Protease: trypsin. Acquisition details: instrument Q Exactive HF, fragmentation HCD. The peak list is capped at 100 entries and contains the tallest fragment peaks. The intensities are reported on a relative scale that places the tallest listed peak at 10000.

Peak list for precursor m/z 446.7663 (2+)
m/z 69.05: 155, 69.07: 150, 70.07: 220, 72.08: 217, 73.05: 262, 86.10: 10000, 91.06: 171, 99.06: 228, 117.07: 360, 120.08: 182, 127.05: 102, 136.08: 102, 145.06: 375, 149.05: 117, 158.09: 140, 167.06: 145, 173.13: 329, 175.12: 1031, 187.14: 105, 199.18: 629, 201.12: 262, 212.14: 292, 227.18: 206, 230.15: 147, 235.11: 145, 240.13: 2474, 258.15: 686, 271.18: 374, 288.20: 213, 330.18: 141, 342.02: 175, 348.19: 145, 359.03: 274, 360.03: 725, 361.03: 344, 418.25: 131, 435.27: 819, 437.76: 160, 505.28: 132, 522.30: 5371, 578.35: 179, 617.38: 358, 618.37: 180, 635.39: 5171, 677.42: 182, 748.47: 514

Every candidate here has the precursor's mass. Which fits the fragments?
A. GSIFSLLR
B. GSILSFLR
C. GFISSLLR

Answer: B

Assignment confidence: 0.99
Identified fragments: 86.10 [immonium L/I], 117.07 [a2], 120.08 [immonium F], 127.05 [b2-H2O], 145.06 [b2], 158.09 [y1-NH3], 173.13 [internal-SI-CO], 175.12 [y1], 199.18 [internal-IL-CO], 201.12 [internal-SI], 227.18 [internal-IL], 230.15 [a3], 235.11 [internal-SF], 240.13 [b3-H2O], 258.15 [b3], 271.18 [y2-NH3], 288.20 [y2], 330.18 [internal-LSF-H2O], 348.19 [internal-LSF], 418.25 [y3-NH3], 435.27 [y3], 437.76 [precursor-H2O²⁺], 505.28 [y4-NH3], 522.30 [y4], 617.38 [y5-H2O], 635.39 [y5], 748.47 [y6]